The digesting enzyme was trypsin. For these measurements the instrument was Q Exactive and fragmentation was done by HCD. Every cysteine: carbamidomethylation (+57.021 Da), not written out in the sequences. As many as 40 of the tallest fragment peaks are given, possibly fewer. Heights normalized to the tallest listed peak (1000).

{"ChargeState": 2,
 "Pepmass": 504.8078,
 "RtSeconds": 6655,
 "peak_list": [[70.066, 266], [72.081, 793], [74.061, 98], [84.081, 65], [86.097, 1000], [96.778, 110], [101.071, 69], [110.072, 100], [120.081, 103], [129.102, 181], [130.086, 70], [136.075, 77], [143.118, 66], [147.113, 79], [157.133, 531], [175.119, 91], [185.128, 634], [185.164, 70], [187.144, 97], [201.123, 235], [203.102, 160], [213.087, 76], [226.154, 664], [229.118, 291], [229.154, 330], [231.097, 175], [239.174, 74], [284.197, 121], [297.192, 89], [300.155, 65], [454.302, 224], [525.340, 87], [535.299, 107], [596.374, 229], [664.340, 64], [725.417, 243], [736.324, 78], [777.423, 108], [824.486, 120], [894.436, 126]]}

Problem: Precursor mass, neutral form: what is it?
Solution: 1007.601 Da. Working: subtract the proton mass 1.00728 from the m/z, then multiply by 2.

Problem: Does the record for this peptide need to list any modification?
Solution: No.

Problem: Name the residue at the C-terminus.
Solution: Leucine or isoleucine [L/I].

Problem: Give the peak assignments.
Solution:
229.154 → y2 +PI
454.302 → y4 +PK
525.340 → y5 +A
596.374 → y6 +A
725.417 → y7 +E
824.486 → y8 +V
185.128 → b2 +AL
284.197 → b3 +V
157.133 → a2
201.123 → VE-CO internal
226.154 → PK internal
229.118 → VE internal
297.192 → APK internal
300.155 → VEA internal
70.066 → immonium P
72.081 → immonium V
84.081 → immonium K-NH3
86.097 → immonium L/I

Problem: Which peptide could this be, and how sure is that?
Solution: ALVEAAPKPI (almost certain, 99%)

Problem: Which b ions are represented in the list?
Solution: b2 and b3.

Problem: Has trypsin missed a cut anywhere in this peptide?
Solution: Missed cleavages: none.

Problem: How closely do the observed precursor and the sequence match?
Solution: The calculated m/z comes out at 504.8080, for an error of -0.5 ppm.